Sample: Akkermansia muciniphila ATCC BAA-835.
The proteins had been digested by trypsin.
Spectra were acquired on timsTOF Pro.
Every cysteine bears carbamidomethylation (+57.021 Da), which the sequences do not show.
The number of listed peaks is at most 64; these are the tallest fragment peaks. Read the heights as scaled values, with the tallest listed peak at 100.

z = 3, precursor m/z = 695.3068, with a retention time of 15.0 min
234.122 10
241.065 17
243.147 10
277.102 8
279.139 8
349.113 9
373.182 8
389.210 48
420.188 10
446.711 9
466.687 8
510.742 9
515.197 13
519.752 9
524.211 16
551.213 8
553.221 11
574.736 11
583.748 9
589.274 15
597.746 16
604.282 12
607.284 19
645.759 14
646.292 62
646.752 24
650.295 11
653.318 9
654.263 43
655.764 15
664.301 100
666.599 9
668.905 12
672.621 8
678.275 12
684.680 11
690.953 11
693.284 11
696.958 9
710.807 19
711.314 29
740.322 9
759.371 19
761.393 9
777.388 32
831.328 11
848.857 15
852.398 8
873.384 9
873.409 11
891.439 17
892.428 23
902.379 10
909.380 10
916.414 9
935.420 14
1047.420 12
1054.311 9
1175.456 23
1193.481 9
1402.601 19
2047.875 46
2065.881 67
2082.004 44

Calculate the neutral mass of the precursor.
It is 2082.899 Da, since (m/z − 1.00728) × 3 gives that value.

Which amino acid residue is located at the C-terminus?
Lysine [K].

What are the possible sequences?
DTSFHNETNFNLGW[Dioxidation]QNK (0.90)

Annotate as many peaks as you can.
389.210 [y3]; 466.687 [b8++]; 515.197 [b9-NH3++]; 519.752 [y8++]; 589.274 [y4-H2O]; 607.284 [y4]; 645.759 [b11-NH3++]; 654.263 [b11++]; 664.301 [y5]; 710.807 [b12++]; 711.314 [b12++ 13C]; 740.322 [y12-NH3++]; 777.388 [y6]; 831.328 [b7]; 891.439 [y7]; 1175.456 [b10-H2O]; 1193.481 [b10]; 1402.601 [b12-H2O]